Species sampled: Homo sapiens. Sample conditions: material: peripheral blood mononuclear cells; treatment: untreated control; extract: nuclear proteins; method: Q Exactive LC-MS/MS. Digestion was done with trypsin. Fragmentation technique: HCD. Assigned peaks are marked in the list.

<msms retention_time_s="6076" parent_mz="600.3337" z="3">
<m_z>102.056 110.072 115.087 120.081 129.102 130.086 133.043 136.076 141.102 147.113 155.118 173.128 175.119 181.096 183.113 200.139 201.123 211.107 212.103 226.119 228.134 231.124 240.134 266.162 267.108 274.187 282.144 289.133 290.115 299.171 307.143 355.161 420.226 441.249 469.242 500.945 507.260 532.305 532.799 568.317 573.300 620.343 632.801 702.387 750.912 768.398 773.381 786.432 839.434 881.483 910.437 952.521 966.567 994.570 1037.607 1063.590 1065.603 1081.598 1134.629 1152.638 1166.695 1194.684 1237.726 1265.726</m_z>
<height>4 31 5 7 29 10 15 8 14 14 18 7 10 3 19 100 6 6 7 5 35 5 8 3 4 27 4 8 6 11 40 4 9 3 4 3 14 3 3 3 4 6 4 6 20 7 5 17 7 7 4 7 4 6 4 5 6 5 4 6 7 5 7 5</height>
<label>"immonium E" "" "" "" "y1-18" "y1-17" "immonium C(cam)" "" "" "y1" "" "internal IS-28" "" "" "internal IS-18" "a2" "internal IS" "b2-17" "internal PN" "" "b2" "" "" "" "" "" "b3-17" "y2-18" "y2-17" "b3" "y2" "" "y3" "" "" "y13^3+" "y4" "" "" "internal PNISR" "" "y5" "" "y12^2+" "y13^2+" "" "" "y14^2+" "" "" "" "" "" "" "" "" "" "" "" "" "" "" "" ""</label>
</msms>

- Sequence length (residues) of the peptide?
  Peptide length = 16 residues.

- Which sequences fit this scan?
  - NIAPNISRAEIISLC[Carbamidomethyl]K | very high